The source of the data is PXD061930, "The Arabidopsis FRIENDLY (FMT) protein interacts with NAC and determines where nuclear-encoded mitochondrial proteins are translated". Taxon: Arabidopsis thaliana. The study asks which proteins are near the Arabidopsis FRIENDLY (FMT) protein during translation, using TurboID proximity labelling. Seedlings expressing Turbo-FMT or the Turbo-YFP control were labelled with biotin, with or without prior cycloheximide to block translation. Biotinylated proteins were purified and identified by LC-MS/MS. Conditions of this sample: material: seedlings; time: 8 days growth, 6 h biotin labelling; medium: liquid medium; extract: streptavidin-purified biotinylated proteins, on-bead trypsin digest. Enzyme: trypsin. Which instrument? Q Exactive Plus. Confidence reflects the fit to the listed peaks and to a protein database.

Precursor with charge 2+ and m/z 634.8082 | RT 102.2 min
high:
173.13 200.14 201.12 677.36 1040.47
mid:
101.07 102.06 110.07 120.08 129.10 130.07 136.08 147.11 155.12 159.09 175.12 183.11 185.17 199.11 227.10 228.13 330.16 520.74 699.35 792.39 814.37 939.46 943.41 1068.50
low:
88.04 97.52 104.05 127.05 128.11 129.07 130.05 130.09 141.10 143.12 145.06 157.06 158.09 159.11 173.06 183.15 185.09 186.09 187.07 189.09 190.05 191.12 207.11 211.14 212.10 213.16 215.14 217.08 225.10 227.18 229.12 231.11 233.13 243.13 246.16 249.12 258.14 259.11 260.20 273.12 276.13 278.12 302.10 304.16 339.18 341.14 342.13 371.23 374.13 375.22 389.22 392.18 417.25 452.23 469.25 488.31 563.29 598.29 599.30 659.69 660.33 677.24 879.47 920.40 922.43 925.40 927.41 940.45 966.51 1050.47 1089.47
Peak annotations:
88.04,immonium D
102.06,immonium E
120.08,immonium F
136.08,immonium Y
158.09,y1-NH3
173.13,a2
175.12,y1
183.11,b2-H2O
201.12,b2
304.16,y2
330.16,b3
339.18,y5++
417.25,y3
660.33,y5-NH3
677.36,y5
792.39,y6
922.43,y7-NH3
939.46,y7
1068.50,y8
Sequence: SIEFDPYIER (probable, 90%)
Molecular formula: C58H85N13O19
Bonds covered: 7 of 9
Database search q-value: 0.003
Cleavage: one end was not made by the enzyme
Residues whose order the peaks leave open: S1-I2, P6-Y7